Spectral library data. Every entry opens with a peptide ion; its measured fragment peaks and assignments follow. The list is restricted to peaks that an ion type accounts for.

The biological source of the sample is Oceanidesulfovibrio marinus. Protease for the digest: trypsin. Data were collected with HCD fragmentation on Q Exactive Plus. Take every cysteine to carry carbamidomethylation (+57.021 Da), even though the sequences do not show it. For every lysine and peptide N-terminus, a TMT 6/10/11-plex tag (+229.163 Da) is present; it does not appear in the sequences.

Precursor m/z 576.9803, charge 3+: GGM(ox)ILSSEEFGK
102.06:1558 "imm E"
120.08:5055 "imm F"
230.17:2665 "whole tag"
290.69:897 "y3^2"
376.27:4721 "y1"
433.30:10000 "y2"
491.25:3031 "b3"
540.33:684 "b4-64"
580.36:6249 "y3"
604.33:6276 "b4"
709.41:2220 "y4"
717.42:2282 "b5"
804.45:1282 "b6"
1012.51:853 "y7"
1149.56:643 "b9"
Estimated probability: 0.99

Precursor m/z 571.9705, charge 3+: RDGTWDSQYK
112.09:582 "imm R-17"
136.08:3050 "imm Y"
159.09:1382 "imm W"
230.17:4934 "whole tag"
251.15:1620 "b2^2"
376.27:4231 "y1"
423.23:585 "b5^2"
480.74:10000 "b6^2"
524.26:633 "b7^2"
539.34:3753 "y2"
565.96:1518 "precursor-18^3"
566.30:2325 "precursor-17^3"
579.28:670 "b8-18^2"
588.28:1294 "b8^2"
642.34:1034 "b4-17"
650.37:579 "y3-17"
667.40:1095 "y3"
754.43:3492 "y4"
960.47:623 "b6"
Estimated probability: 0.99

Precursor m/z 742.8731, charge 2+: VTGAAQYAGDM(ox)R
136.08:176 "imm Y"
158.09:143 "y1-17"
175.12:450 "y1"
230.17:922 "whole tag"
258.16:2878 "y2-64"
301.24:586 "a1"
322.15:1602 "y2"
329.24:908 "b1"
430.29:275 "b2"
487.31:100 "b3"
558.34:217 "b4"
710.87:10000 "precursor-64^2"
733.87:138 "precursor-18^2"
757.44:437 "b6"
863.40:121 "y8-64"
892.51:150 "a7"
920.50:221 "b7"
991.46:112 "y10-64"
991.55:124 "b8"
1092.51:446 "y11-64"
1156.51:189 "y11"
1163.59:1215 "b10"
Estimated probability: 0.99

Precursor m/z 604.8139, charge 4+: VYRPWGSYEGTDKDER
102.06:196 "imm E"
112.09:225 "imm R-17"
136.08:438 "imm Y"
158.09:232 "y1-17"
175.12:2241 "y1"
230.17:893 "whole tag"
286.15:297 "y2-18"
287.13:302 "y2-17"
301.24:255 "a1"
304.16:10000 "y2"
324.70:685 "b3^2"
329.24:305 "b1"
364.72:227 "b4-17^2"
388.73:907 "y4^2"
473.29:452 "internal-DK"
492.30:188 "b2"
525.27:662 "y7^2"
600.31:344 "precursor-18^4"
600.56:353 "precursor-17^4"
619.83:224 "b8^2"
631.38:585 "b3-17"
666.69:274 "b13^3"
671.33:187 "y9^2"
671.83:225 "y9^2+i"
684.35:762 "b9^2"
705.03:9649 "b14^3"
712.86:262 "b10^2"
714.84:231 "y10^2"
743.35:833 "y11^2"
748.04:1254 "b15^3"
820.90:741 "b12^2"
884.92:424 "y13^2"
Estimated probability: 0.99

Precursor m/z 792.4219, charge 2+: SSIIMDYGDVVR
136.08:3194 "imm Y"
175.12:8211 "y1"
199.18:1160 "internal-II-28"
227.17:1246 "internal-II"
230.17:5079 "whole tag"
257.16:1279 "y2-17"
289.21:1003 "a1"
317.20:1763 "b1"
373.25:6765 "y3"
404.23:1879 "b2"
489.32:990 "a3"
517.32:3297 "b3"
630.40:3172 "b4"
708.37:10000 "y6"
761.44:1405 "b5"
783.41:1945 "precursor-18^2"
876.47:7846 "b6"
954.43:1301 "y8"
1067.52:1516 "y9"
1211.58:3168 "b9"
1267.64:1070 "y11"
1310.64:681 "b10"
Estimated probability: 0.99

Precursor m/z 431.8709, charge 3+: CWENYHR
102.06:3146 "imm E"
110.07:2985 "imm H"
112.09:1054 "imm R-17"
136.08:4750 "imm Y"
156.59:1042 "y2^2"
158.09:1450 "y1-17"
159.09:4662 "imm W"
175.12:10000 "y1"
230.17:3866 "whole tag"
238.12:1479 "y3^2"
312.18:4482 "y2"
362.21:1895 "a1"
390.20:6263 "b1"
426.20:967 "precursor-17^3"
475.24:2769 "y3"
548.28:1281 "a2"
572.26:1467 "y4-17"
576.28:3478 "b2"
589.28:3779 "y4"
701.30:1057 "y5-17"
705.32:1899 "b3"
718.33:763 "y5"
819.36:969 "b4"
Estimated probability: 0.99